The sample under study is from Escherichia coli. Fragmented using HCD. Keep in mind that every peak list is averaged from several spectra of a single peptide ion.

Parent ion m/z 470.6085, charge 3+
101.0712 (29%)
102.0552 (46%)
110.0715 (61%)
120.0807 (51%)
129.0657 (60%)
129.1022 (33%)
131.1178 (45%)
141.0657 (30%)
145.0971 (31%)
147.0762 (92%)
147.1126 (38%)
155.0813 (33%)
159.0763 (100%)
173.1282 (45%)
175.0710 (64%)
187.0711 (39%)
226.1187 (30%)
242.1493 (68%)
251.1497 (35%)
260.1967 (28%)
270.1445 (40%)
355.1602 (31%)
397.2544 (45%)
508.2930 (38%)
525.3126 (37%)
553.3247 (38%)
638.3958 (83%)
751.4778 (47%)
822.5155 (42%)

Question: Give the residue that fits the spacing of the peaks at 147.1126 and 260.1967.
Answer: The distance between the peaks is 113.0841, which fits the residue mass of leucine or isoleucine (L/I), 113.0841.

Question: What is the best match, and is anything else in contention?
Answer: SSLQATALLQHLK, probability 99%

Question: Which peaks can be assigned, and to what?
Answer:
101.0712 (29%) Imm-Q
102.0552 (46%) none
110.0715 (61%) Imm-H
120.0807 (51%) none
129.0657 (60%) none
129.1022 (33%) y1-H2O
131.1178 (45%) none
141.0657 (30%) none
145.0971 (31%) none
147.0762 (92%) a2
147.1126 (38%) y1
155.0813 (33%) none
159.0763 (100%) none
173.1282 (45%) none
175.0710 (64%) b2
187.0711 (39%) none
226.1187 (30%) none
242.1493 (68%) int LQ
251.1497 (35%) int HL
260.1967 (28%) y2
270.1445 (40%) b3-H2O
355.1602 (31%) none
397.2544 (45%) y3
508.2930 (38%) none
525.3126 (37%) y4
553.3247 (38%) y10-NH3++
638.3958 (83%) y5
751.4778 (47%) y6
822.5155 (42%) y7

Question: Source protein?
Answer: CsgBAC operon transcriptional regulatory protein (csgD, P52106), residues 19 to 31.

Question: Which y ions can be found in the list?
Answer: y1, y2, y3, y4, y5, y6 and y7.

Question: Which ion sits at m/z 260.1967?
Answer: The m/z 260.1967 peak is y2, meaning the last 2 residues (LK), charge 1+.